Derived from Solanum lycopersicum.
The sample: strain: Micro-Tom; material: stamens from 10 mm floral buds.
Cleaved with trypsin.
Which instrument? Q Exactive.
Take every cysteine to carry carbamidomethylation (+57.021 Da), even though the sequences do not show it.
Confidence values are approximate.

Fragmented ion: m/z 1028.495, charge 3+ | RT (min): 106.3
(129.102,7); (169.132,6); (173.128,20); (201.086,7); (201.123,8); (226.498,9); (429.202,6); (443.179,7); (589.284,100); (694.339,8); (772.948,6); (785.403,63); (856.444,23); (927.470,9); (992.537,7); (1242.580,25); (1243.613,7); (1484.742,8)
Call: TVQEDEDEIDKILAELGEEAAPVPSEEK (tentative)
Measured neutral mass: 3082.463 Da
Fragment matches:
- y5, 589.28
- y7, 785.40
- y8, 856.44
- y9, 927.47
- y12, 1242.58
- b2, 201.12
- y1-18, 129.10
- a2, 173.13
- AE internal, 201.09
- PSEE internal, 443.18